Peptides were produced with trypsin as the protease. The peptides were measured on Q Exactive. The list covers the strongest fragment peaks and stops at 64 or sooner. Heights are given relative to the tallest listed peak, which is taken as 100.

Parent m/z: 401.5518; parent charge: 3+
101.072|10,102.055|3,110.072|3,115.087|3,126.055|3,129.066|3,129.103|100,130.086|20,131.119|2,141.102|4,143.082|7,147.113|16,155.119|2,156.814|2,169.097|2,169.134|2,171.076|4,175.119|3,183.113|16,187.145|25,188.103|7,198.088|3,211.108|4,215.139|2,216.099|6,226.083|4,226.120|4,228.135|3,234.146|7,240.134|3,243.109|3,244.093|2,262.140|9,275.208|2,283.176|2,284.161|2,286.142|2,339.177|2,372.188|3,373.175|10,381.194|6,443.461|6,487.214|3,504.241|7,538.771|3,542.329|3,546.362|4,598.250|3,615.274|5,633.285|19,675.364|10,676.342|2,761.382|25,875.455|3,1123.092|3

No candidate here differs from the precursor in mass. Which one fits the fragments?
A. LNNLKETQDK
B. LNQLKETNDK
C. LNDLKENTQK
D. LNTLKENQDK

The peptide is LNTLKENQDK (D).

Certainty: high
Labelled peaks:
101.072,imm. Q
102.055,imm. E
129.103,y1-H2O
130.086,y1-NH3
147.113,y1
211.108,b2-NH3
228.135,b2
262.140,y2
372.188,y3-H2O
373.175,y3-NH3
381.194,y6^2
487.214,y4-NH3
504.241,y4
615.274,y5-H2O
633.285,y5
761.382,y6